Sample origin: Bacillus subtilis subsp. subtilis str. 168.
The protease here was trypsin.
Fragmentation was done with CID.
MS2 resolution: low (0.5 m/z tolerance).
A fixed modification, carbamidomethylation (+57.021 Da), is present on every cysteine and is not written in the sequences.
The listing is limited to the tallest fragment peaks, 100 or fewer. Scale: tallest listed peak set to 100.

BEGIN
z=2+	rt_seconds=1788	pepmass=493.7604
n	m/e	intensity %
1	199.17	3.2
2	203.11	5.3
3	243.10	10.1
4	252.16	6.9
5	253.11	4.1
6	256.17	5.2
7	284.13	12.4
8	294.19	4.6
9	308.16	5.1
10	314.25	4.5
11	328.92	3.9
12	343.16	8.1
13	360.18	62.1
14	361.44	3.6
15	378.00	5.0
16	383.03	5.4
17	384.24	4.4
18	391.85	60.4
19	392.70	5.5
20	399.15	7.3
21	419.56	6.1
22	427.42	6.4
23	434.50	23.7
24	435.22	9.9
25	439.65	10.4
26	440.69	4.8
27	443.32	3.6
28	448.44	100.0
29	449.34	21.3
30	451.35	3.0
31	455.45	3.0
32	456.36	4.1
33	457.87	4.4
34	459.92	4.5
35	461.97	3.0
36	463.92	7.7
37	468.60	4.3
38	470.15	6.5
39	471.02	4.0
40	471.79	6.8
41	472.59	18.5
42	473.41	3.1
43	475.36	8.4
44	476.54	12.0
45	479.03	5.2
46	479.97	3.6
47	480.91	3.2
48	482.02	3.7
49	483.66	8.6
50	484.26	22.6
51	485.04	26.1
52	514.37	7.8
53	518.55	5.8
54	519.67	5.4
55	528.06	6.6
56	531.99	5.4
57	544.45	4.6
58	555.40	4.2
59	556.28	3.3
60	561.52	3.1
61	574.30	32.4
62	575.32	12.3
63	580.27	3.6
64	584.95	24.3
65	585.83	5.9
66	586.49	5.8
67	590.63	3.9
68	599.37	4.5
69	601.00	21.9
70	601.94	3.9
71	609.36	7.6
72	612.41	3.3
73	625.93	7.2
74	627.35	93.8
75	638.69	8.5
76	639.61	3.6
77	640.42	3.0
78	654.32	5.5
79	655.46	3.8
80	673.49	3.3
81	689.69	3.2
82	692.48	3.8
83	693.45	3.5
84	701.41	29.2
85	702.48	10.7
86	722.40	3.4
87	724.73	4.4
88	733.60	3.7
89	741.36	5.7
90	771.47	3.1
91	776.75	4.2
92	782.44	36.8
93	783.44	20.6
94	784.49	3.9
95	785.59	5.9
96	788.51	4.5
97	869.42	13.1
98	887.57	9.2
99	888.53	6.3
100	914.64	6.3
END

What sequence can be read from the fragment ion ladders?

In neutral form, the 2+ precursor at m/z 493.7604 has a mass of 985.506 Da.

Reading the b ions from the N-terminus, with a proton (1.007) as the start:
b2 199.17: +198.16 = possibly P + T, or V + V
b3 314.25: +115.08 = D
b4 443.32: +129.07 = E
b5 514.37: +71.05 = A
b6 627.35: +112.98 = L/I
b7 741.36: +114.01 = N
b8 869.42: +128.06 = K/Q
Delta (MH+ - H2O - last b): 99.08 = V

That gives (198.16 Da)DEALN(K/Q)V; these steps do not settle the rest. Each L may be isoleucine.

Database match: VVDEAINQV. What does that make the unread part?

- VV: calculated 198.137, observed 198.16
Calculated mass 985.508 Da; observed 985.506 Da.

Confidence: confident, 99%
Marked peaks: y3 360.18 | y8 887.57 | b2 199.17 | b3 314.25 | b4 443.32 | b5 514.37 | b6 627.35 | b7 741.36 | b8 869.42 | y3-NH3 343.16 | b6-H2O 609.36 | precursor-H2O^2 485.04 | y8 13C 888.53